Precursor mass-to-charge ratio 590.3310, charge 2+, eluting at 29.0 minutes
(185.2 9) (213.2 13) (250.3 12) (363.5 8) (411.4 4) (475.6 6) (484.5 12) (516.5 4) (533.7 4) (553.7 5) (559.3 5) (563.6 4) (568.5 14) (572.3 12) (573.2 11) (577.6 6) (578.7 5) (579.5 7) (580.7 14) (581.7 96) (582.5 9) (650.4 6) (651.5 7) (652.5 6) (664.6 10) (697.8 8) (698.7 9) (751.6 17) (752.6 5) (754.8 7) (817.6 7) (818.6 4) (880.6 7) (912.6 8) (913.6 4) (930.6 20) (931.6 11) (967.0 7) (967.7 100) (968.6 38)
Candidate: LVSESSDVLPK[Label:13C(6)] 99%
Chemical formula: C45[13C]6H88N12O19
Calculated monoisotopic mass: 1178.6490 Da
Error: -1.3 ppm
Explained intensity: 72%
Backbone bonds with an ion: 7 of 10
Protein: Keratin, type II cytoskeletal 8 (KRT8, P05787)
Protein's organism: Homo sapiens
Precursor neutral mass: 1178.647 Da
Order taken from the database: L1-V2, D7-V8, P10-K11
Fragment matches:
967.7 → y9
581.7 → parent-H2O^2+
968.6 → y9 iso1
930.6 → b9
751.6 → y7
213.2 → b2
484.5 → y9^2+
250.3 → y2
931.6 → b9 iso1
664.6 → y6
185.2 → a2
912.6 → b9-H2O
363.5 → y3
817.6 → b8
880.6 → y8
577.6 → y5
752.6 → y7 iso1
818.6 → b8 iso1
516.5 → b5
411.4 → b4-H2O

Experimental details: The biological source of the sample is Homo sapiens. The sample: strain: HCT116; material: cells; treatment: anti-FLAG immunoprecipitation (iChIP of p16INK4A locus). Proteins were cut into peptides with trypsin. Instrument: LTQ Orbitrap Velos, CID. Fragment masses are of low resolution, good to about 0.5 m/z.